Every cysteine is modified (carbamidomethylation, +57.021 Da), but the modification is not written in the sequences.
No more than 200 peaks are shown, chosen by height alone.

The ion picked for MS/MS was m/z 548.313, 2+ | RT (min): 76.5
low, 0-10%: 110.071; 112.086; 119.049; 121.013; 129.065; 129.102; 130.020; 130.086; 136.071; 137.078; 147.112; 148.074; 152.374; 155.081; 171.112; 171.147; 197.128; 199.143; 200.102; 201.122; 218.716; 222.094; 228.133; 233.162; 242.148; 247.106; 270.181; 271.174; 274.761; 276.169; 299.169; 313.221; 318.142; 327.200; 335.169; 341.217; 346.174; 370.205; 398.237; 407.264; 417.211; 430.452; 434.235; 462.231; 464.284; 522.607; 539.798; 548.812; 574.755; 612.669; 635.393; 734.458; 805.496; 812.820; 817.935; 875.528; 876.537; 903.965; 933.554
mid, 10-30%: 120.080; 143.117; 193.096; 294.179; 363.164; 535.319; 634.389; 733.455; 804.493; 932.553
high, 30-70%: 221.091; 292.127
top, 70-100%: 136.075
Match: YGAAVVAGIFK (confidence 0.99)
Modifications: none; Chemical formula: C53H82N12O13; Backbone bonds with an ion: 10 of 10; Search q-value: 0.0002; Residues the ladder does not order: none
Marked peaks: 120.080 is immonium F; 129.065 is internal GA; 129.102 is y1-H2O; 130.086 is y1-NH3; 136.075 is immonium Y; 137.078 is immonium Y M+1; 143.117 is internal AV-CO; 147.112 is y1; 171.112 is internal AV; 171.147 is internal VV-CO; 193.096 is a2; 199.143 is internal VV; 200.102 is internal GAA; 221.091 is b2; 222.094 is b2 M+1; 228.133 is internal VAG; 242.148 is internal AAV; 270.181 is internal AVV; 276.169 is y2-H2O; 292.127 is b3; 294.179 is y2; 299.169 is internal GAAV; 327.200 is internal VVAG; 335.169 is a4; 341.217 is internal AAVV; 363.164 is b4; 407.264 is y3; 434.235 is a5; 462.231 is b5; 464.284 is y4; 535.319 is y5; 539.798 is precursor-NH3^2; 634.389 is y6; 635.393 is y6 M+1; 733.455 is y7; 734.458 is y7 M+1; 804.493 is y8; 805.496 is y8 M+1; 875.528 is y9; 876.537 is y9 M+1; 932.553 is y10; 933.554 is y10 M+1

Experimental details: Taxon: Brugia malayi. Recorded for this sample: material: whole worms; time: adult female; treatment: PNGase F deglycosylation in 18O water; extract: total tryptic peptides (no enrichment). Cleavage enzyme: trypsin. Fragmentation: HCD; instrument: Q Exactive.